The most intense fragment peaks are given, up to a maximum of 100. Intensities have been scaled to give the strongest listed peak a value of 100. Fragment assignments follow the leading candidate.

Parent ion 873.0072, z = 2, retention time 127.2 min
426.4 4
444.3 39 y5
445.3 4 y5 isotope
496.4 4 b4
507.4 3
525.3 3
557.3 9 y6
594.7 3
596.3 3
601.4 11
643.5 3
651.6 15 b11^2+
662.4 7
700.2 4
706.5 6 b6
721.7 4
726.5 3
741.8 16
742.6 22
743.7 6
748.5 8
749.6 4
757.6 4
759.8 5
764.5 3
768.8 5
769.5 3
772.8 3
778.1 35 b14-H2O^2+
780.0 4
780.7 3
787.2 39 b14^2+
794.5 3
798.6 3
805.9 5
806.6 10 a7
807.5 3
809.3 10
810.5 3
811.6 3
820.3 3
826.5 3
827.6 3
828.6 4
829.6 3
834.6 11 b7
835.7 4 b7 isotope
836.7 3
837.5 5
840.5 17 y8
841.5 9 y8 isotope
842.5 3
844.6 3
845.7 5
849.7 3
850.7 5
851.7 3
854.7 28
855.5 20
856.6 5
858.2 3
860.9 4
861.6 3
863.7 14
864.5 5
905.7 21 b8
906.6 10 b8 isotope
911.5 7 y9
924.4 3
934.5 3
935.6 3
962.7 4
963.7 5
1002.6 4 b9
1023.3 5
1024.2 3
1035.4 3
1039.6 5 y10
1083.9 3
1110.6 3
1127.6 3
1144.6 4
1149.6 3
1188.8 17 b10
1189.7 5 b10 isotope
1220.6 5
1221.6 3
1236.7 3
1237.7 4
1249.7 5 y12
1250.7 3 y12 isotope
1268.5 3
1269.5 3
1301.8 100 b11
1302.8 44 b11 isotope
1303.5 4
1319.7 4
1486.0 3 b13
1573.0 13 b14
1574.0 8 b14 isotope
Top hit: ILLRPIQAPWLPSSPG 99%
Mods: none; Molecular formula: C83H133N21O20; Monoisotopic mass: 1744.0036 Da; Intensity explained: 55%; Bonds covered: 9 of 15; Measured neutral mass: 1744.000 Da; Termini: one end was not made by the enzyme; Order not fixed by the main ion series: I1-R4, P5-I6, P12-S13, P15-G16

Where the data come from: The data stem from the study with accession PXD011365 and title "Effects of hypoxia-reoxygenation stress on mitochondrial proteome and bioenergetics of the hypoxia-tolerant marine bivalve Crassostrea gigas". The sample material stems from Magallana gigas. The sample: material: gill mitochondria; extract: phosphoprotein-enriched mitochondrial proteins. The sample was digested using trypsin. These are CID spectra. MS2 resolution: low (0.5 m/z tolerance).